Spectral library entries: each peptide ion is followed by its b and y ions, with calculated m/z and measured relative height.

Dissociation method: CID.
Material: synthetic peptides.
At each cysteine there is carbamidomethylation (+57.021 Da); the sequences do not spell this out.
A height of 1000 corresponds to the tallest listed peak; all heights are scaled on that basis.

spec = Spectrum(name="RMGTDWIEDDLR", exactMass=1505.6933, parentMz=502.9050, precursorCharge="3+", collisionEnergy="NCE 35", ms2=[
    (430.71, 1000, "b7++"),
    (647.30, 930, "y5"),
    (747.32, 350, "b6"),
    (495.23, 320, "b8++"),
    (518.26, 260, "y4"),
    (380.70, 200, "y6++"),
    (860.41, 140, "b7"),
    (324.15, 120, "y5++"),
    (374.17, 120, "b6++"),
    (760.38, 70, "y6"),
    (473.74, 60, "y7++"),
    (552.74, 50, "b9++"),
    (561.24, 50, "b5"),
    (610.28, 50, "y10++"),
    (666.80, 40, "b11++"),
    (175.12, 30, "y1"),
    (288.15, 30, "b2"),
    (403.23, 30, "y3"),
    (581.77, 30, "y9++"),
    (345.17, 10, "b3"),
    (446.22, 10, "b4")
])

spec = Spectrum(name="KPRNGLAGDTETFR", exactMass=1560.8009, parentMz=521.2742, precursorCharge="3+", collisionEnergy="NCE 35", ms2=[
    (717.36, 1000, "y13++"),
    (653.33, 250, "y5"),
    (825.37, 180, "y7"),
    (369.22, 160, "b7++"),
    (455.25, 160, "b9++"),
    (423.24, 130, "y3"),
    (552.28, 130, "y4"),
    (333.71, 100, "b6++"),
    (896.41, 90, "y8"),
    (570.29, 80, "b11++"),
    (666.40, 80, "b6"),
    (768.35, 70, "y6"),
    (505.77, 60, "b10++"),
    (553.32, 50, "b5"),
    (397.74, 40, "b8++"),
    (694.35, 40, "b13++"),
    (737.44, 40, "b7"),
    (175.12, 30, "y1"),
    (322.19, 30, "y2"),
    (327.17, 30, "y5++"),
    (448.71, 30, "y8++"),
    (496.30, 30, "b4"),
    (668.83, 30, "y12++"),
    (384.68, 20, "y6++"),
    (533.76, 20, "y10++"),
    (794.46, 20, "b8"),
    (226.15, 10, "b2"),
    (276.64, 10, "y4++"),
    (413.19, 10, "y7++"),
    (590.78, 10, "y11++"),
    (620.82, 10, "b12++")
])

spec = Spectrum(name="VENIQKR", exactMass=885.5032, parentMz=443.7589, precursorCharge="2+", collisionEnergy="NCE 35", ms2=[
    (329.70, 1000, "y5++"),
    (658.40, 860, "y5"),
    (394.22, 520, "y6++"),
    (431.27, 480, "y3"),
    (229.12, 290, "b2"),
    (544.36, 240, "y4"),
    (343.16, 170, "b3"),
    (175.12, 150, "y1"),
    (303.21, 140, "y2"),
    (787.44, 90, "y6"),
    (456.25, 50, "b4"),
    (272.68, 30, "y4++"),
    (584.30, 20, "b5"),
    (712.40, 10, "b6")
])

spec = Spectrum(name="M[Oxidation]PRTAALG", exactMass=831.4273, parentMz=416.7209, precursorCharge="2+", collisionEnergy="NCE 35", ms2=[
    (379.20, 1000, "b7++"),
    (644.32, 390, "b6"),
    (322.66, 100, "b6++"),
    (189.12, 70, "y2"),
    (401.20, 50, "b3"),
    (573.28, 30, "b5"),
    (260.16, 20, "y3"),
    (343.20, 10, "y7++"),
    (757.40, 10, "b7")
])

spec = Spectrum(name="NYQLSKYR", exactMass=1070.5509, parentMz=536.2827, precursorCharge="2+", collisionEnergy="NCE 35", ms2=[
    (794.45, 1000, "y6"),
    (666.39, 990, "y5"),
    (553.31, 800, "y4"),
    (479.26, 610, "y7++"),
    (406.17, 460, "b3"),
    (519.26, 400, "b4"),
    (338.18, 250, "y2"),
    (397.73, 230, "y6++"),
    (466.28, 160, "y3"),
    (278.11, 150, "b2"),
    (897.45, 70, "b7"),
    (175.12, 60, "y1"),
    (606.29, 40, "b5"),
    (734.38, 20, "b6"),
    (277.16, 10, "y4++"),
    (957.52, 10, "y7")
])

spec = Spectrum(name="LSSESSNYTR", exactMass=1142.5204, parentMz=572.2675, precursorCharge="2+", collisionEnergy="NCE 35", ms2=[
    (727.34, 1000, "y6"),
    (943.41, 1000, "y8"),
    (640.30, 436, "y5"),
    (472.21, 410, "y8++"),
    (856.38, 231, "y7"),
    (553.27, 205, "y4"),
    (1030.44, 205, "y9"),
    (439.23, 179, "y3"),
    (276.17, 154, "y2"),
    (201.12, 128, "b2"),
    (417.20, 128, "b4"),
    (515.73, 128, "y9++"),
    (504.23, 77, "b5"),
    (175.12, 51, "y1"),
    (705.30, 51, "b7"),
    (868.37, 51, "b8"),
    (969.42, 26, "b9")
])

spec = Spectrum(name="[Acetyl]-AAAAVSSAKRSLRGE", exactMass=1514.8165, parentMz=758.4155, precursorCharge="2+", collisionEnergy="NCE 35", ms2=[
    (656.38, 1000, "b13++"),
    (684.89, 850, "b14++"),
    (327.17, 750, "b4"),
    (256.13, 650, "b3"),
    (561.30, 350, "y5"),
    (426.23, 270, "b5"),
    (671.34, 210, "b8"),
    (513.27, 200, "b6"),
    (666.37, 200, "y13++"),
    (701.89, 190, "y14++"),
    (595.34, 130, "y11++"),
    (955.53, 130, "b10"),
    (502.29, 120, "y9++"),
    (630.85, 100, "y12++"),
    (1155.65, 100, "b12"),
    (545.80, 90, "y10++"),
    (474.27, 80, "y4"),
    (578.33, 80, "b12++"),
    (600.30, 70, "b7"),
    (717.40, 70, "y6"),
    (458.77, 60, "y8++"),
    (845.50, 60, "y7"),
    (1003.56, 60, "y9"),
    (1042.56, 60, "b11"),
    (1090.60, 60, "y10"),
    (361.18, 50, "y3"),
    (400.22, 50, "b9++"),
    (423.25, 30, "y7++"),
    (799.43, 30, "b9"),
    (916.53, 30, "y8"),
    (1189.66, 30, "y11"),
    (478.27, 20, "b10++"),
    (521.79, 10, "b11++"),
    (1260.70, 10, "y12")
])

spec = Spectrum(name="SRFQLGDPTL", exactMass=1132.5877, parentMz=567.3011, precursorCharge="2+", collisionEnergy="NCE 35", ms2=[
    (502.25, 1000, "y5"),
    (804.40, 868, "b7"),
    (330.20, 574, "y3"),
    (632.35, 368, "b5"),
    (519.27, 206, "b4"),
    (615.33, 132, "y6"),
    (445.23, 118, "y4"),
    (689.37, 103, "b6"),
    (890.46, 103, "y8"),
    (1002.50, 88, "b9"),
    (233.15, 59, "y2"),
    (244.14, 59, "b2"),
    (391.21, 44, "b3"),
    (451.23, 44, "b8++"),
    (523.79, 29, "y9++"),
    (901.45, 29, "b8")
])

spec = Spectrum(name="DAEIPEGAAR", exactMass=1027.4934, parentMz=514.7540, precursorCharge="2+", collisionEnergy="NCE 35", ms2=[
    (600.31, 1000, "y6"),
    (429.20, 650, "b4"),
    (316.11, 220, "b3"),
    (713.39, 100, "y7"),
    (357.20, 40, "y7++"),
    (421.72, 40, "y8++"),
    (187.07, 30, "b2"),
    (503.26, 30, "y5"),
    (300.66, 20, "y6++"),
    (317.19, 20, "y3"),
    (374.21, 20, "y4"),
    (457.24, 20, "y9++"),
    (655.29, 10, "b6"),
    (842.44, 10, "y8")
])

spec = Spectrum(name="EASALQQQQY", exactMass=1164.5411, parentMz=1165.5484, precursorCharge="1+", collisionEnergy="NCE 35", ms2=[
    (984.47, 1000, "b9"),
    (856.42, 620, "b8"),
    (728.36, 440, "b7"),
    (965.47, 280, "y8"),
    (694.32, 250, "y5"),
    (807.40, 190, "y6"),
    (566.26, 170, "y4"),
    (600.30, 170, "b6"),
    (878.44, 100, "y7"),
    (472.24, 60, "b5"),
    (438.20, 30, "y3")
])

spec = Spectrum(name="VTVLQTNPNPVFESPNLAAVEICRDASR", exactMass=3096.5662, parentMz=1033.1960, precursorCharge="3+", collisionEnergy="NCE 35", ms2=[
    (1171.58, 1000, "y21++"),
    (1279.13, 260, "y23++"),
    (1228.60, 230, "y22++"),
    (1066.03, 170, "y19++"),
    (967.97, 90, "y17++"),
    (1343.16, 80, "y24++"),
    (829.92, 60, "y15++"),
    (1123.06, 60, "y20++"),
    (737.88, 40, "y13++"),
    (756.43, 40, "b7"),
    (894.44, 30, "y16++"),
    (967.52, 30, "b9"),
    (624.31, 20, "y11++"),
    (786.40, 20, "y14++"),
    (1325.69, 20, "b24++"),
    (1399.70, 20, "y25++"),
    (541.33, 10, "b5"),
    (642.38, 10, "b6"),
    (1017.51, 10, "y18++")
])